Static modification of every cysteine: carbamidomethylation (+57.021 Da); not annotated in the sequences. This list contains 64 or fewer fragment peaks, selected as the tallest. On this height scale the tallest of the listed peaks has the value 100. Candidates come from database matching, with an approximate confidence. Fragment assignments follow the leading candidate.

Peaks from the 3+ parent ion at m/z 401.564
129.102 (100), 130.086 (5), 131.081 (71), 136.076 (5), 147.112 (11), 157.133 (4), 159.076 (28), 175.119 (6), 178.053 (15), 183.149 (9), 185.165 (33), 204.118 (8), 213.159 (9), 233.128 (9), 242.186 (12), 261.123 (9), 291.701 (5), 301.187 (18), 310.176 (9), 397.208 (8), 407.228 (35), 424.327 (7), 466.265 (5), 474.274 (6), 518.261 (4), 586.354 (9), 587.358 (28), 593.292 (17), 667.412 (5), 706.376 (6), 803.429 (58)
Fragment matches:
147.11: y1
310.18: y2
407.23: y3
204.12: y3^2
593.29: y5
706.38: y6
803.43: y7
466.27: y8^2
159.08: b2
667.41: b7
129.10: y1-18
130.09: y1-17
518.26: y4-18
131.08: a2
233.13: int(PY-28)
242.19: int(LK)
261.12: int(PY)
397.21: int(PIGE)
136.08: imm. Y
Candidates, best first: {"SALKPIGEPYK": "firm, 99%"}
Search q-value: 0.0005; Observed mass: 1201.670 Da; Order taken from the database: S1-A2

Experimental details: Sample details: material: biological traces on historical clothing; extract: SDS-PAGE single band, trypsin digest. The peptides come from proteins digested with trypsin. The instrument was Orbitrap Astral.